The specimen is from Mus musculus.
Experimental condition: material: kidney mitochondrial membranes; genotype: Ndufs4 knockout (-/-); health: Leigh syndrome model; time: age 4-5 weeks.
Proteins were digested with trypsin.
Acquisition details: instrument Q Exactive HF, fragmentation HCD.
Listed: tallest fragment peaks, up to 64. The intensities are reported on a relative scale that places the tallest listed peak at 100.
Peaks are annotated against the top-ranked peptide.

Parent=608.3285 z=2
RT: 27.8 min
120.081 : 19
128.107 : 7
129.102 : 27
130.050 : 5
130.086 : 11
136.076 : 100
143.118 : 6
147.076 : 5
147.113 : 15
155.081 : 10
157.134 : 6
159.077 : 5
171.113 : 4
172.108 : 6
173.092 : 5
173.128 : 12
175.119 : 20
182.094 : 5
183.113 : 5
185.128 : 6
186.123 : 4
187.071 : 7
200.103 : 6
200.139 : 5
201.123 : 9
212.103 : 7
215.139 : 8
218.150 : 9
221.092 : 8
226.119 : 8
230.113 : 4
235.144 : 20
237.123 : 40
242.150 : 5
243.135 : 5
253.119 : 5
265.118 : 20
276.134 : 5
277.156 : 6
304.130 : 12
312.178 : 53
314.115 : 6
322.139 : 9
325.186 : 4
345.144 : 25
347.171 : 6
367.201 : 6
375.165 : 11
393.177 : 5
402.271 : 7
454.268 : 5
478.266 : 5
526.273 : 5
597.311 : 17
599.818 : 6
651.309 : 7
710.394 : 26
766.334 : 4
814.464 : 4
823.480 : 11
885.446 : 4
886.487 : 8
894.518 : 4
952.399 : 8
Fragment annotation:
m/z 136.08: imm(Y)
m/z 175.12: y1
m/z 212.10: int GTA-H2O
m/z 221.09: b2
m/z 230.11: int GTA
m/z 304.13: b3-H2O
m/z 312.18: y2
m/z 322.14: b3
m/z 375.17: b4-H2O
m/z 393.18: b4
m/z 526.27: y4
m/z 597.31: y5
m/z 599.82: precursor-NH3++
m/z 710.39: y6
m/z 823.48: y7
m/z 894.52: y8
Likeliest peptide: YGTAILAVDHR 0.99
Modifications: none | Chemical formula: C54H86N16O16 | Monoisotopic mass: 1214.6408 Da | Precursor mass error: +1.4 ppm | Intensity explained: 41% | Bond coverage: 8 of 10 | Source protein: Quinone oxidoreductase-like protein 2 (Cryzl2, Q3UNZ8) | Organism: Mus musculus | Peptide ends: one end was not made by the enzyme